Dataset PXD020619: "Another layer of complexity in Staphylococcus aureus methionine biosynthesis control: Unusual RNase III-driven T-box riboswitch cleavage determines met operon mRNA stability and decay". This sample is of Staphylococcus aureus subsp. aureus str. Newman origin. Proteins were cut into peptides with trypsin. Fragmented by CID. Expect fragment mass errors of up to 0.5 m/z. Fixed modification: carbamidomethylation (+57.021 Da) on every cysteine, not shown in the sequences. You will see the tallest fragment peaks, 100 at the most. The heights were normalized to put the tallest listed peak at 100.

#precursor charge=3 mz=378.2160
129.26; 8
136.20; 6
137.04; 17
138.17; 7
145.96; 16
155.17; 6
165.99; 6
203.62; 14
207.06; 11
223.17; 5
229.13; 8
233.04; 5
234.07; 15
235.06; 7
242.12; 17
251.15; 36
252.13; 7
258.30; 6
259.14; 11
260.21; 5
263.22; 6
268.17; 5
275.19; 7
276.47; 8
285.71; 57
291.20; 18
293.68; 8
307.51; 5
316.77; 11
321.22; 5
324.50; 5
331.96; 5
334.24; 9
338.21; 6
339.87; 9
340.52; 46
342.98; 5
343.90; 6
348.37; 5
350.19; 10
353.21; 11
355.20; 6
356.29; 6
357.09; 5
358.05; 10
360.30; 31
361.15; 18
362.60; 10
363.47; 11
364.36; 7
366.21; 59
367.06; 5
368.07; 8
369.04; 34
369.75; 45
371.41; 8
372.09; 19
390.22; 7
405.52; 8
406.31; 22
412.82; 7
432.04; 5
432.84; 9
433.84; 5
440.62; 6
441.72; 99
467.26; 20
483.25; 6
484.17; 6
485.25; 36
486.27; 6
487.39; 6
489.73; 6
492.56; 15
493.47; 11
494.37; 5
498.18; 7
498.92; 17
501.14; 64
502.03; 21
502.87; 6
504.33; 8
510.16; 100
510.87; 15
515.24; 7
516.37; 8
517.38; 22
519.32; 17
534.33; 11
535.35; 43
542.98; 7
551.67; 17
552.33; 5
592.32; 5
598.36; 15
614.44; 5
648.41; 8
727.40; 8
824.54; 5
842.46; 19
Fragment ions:
| m/z | ion |
|---|---|
| 155.17 | y1 |
| 203.62 | y3^2 |
| 223.17 | a2 |
| 251.15 | b2 |
| 268.17 | y4^2 |
| 291.20 | y2 |
| 338.21 | b3 |
| 340.52 | y8^3 |
| 406.31 | y3 |
| 441.72 | y7^2 |
| 467.26 | b4-H2O |
| 485.25 | b4 |
| 486.27 | b4 iso1 |
| 510.16 | y8^2 |
| 535.35 | y4 |
| 598.36 | b5 |
| 648.41 | y5 |
| 727.40 | b6 |
| 842.46 | b7 |
Likeliest peptide: IHSFIEDK(+8)K(+8)
Posterior probability: 99%
Mods: a heavy SILAC label on K8 and a heavy SILAC label on K9; Calculated mass: 1131.6259 Da; Matched intensity: 35%; Cleavages seen: 8 of 8; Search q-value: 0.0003; Source protein: Probable glycine dehydrogenase (decarboxylating) subunit 1 (gcvPA, A0A0H3KCX3); Protein positions: 230-238